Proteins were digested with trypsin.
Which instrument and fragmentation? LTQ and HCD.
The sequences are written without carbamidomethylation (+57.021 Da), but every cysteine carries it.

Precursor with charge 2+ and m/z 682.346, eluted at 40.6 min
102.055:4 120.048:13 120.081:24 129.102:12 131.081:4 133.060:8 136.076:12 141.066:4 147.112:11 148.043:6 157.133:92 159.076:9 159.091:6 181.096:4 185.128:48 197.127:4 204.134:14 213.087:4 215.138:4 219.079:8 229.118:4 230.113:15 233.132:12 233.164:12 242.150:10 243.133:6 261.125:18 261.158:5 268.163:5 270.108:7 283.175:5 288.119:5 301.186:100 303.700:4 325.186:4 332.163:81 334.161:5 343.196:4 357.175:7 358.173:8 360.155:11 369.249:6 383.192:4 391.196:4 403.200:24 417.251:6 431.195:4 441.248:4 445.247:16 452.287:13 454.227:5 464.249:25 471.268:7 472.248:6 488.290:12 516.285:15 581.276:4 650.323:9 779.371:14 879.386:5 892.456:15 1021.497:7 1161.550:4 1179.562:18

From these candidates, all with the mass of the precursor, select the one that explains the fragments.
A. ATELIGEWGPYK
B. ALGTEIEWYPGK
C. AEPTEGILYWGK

The answer is B. Matches among the b and y ions: 4 for A, 12 for B and 2 for C.

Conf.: confident
Ion assignments:
Imm-E	102.055
y1-H2O	129.102
int(GT-CO)	131.081
Imm-Y	136.076
int(GT-H2O)	141.066
y1	147.112
a2	157.133
int(GT)	159.076
Imm-W	159.091
b2	185.128
y2	204.134
int(EI-CO)	215.138
b3	242.150
int(EI)	243.133
int(YP)	261.125
int(GTE-H2O)	270.108
y3-H2O	283.175
int(GTE)	288.119
y3	301.186
b4-H2O	325.186
b4	343.196
b5-H2O	454.227
y4	464.249
y10-H2O 2+	581.276
y5	650.323
y6	779.371
y7	892.456
y8	1021.497
y10-H2O	1161.550
y10	1179.562